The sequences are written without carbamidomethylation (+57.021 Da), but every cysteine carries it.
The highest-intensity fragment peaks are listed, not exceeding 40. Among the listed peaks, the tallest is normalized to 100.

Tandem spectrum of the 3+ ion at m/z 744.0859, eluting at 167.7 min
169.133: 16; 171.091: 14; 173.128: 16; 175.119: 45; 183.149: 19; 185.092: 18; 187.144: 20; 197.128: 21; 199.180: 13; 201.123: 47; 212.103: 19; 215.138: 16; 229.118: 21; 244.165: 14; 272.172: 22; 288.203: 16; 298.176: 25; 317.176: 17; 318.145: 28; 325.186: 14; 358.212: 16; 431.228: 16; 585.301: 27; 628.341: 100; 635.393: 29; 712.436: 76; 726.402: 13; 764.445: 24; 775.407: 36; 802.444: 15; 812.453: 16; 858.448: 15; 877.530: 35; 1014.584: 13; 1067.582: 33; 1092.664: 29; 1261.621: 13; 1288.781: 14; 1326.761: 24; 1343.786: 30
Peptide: SPLLTVDPNLIGNVLVHETAK
Match confidence: high
Modified residues: none
Molecular formula: C100H168N26O31
Monoisotopic mass: 2229.2369 Da
Precursor error: -0.5 ppm
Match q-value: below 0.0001
Source protein: mannose-1-phosphate guanylyltransferase (A0A3Q0KBC3)
Protein positions: 243-263
Neutral mass: 2229.236 Da
Residues whose order the peaks leave open: S1-P2, L4-D7, P8-I11, G12-V16, H17-K21
Peak assignments:
| m/z | ion |
|---|---|
| 585.301 | y5 |
| 1067.582 | y10 |
| 185.092 | b2 |
| 298.176 | b3 |
| 726.402 | b7 |
| 201.123 | y2-NH3 |
| 1014.584 | y19-H2O++ |

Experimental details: The sample was prepared from Schistosoma mansoni. Recorded for this sample: material: male head; time: adult, 45 days after mouse infection; sex: male. Digestion enzyme: trypsin.